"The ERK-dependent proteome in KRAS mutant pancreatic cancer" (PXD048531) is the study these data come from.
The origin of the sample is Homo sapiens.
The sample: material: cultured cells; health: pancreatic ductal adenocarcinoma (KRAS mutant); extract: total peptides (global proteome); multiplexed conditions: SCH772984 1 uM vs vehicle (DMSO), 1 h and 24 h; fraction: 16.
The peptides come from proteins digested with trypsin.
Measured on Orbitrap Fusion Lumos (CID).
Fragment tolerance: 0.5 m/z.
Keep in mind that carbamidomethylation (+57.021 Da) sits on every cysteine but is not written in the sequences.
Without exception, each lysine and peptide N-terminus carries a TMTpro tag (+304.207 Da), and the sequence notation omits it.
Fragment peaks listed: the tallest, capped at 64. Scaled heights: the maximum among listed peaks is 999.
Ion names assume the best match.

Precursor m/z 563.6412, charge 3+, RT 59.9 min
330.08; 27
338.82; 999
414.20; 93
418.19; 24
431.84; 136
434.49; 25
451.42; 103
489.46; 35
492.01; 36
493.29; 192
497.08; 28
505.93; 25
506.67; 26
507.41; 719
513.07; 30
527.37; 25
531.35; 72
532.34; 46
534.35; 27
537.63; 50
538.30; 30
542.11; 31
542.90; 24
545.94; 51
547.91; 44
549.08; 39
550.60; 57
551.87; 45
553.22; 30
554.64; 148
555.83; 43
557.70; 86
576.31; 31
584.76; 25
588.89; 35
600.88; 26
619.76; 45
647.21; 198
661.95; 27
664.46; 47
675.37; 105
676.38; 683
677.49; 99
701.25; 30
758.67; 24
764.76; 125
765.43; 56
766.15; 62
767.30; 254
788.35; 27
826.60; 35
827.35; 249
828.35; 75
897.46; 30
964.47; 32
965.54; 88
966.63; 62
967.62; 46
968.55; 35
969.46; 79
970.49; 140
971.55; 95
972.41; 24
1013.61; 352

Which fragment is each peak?
338.82 is y3 2+, 507.41 is b5 2+, 676.38 is y3, 1013.61 is b5, 827.35 is b4, 647.21 is b3-NH3, 431.84 is y4 2+, 451.42 is y1, 677.49 is y3 13C, 414.20 is b4 2+, 557.70 is p-H2O 3+, 828.35 is b4 13C, 664.46 is b3

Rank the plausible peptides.
CAQYWPQK
Confidence in the match: very likely

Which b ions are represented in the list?
b3, b4 and b5.